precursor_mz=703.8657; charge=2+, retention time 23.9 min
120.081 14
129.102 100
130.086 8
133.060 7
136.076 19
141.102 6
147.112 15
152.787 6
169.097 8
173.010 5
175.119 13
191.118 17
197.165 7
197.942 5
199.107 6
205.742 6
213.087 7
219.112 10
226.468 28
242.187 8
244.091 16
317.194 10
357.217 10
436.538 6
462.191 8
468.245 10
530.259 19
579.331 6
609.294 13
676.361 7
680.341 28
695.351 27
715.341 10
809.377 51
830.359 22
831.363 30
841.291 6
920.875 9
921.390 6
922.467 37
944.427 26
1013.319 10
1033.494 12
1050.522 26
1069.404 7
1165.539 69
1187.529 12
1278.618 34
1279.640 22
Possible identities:
- KLDQIEAYEAAR - 99%
Modifications: none | Formula: C61H99N17O21 | Precursor mass error: -2.3 ppm | Bonds covered: 9 of 11 | Neutral mass: 1405.717 Da
Labelled peaks:
y1+: 175.12
y3+: 317.19
y5+: 609.29
y6+: 680.34
y7+: 809.38
y8+: 922.47
y9+: 1050.52
y10+: 1165.54
y11+: 1278.62
b2+: 242.19
b3+: 357.22
y9-NH3+: 1033.49
b4-NH3+: 468.25
prec-NH3++: 695.35
DQ internal: 244.09
imm. Y: 136.08

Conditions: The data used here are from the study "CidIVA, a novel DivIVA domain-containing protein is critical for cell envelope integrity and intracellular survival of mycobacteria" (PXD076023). Conditions of this sample: organism: Mycobacterium smegmatis; material: cell lysate immunoprecipitate; treatment: anti-FLAG pull-down; time: 12 h growth. Proteins were cut into peptides with trypsin. Fragmentation: HCD; instrument: orbitrap.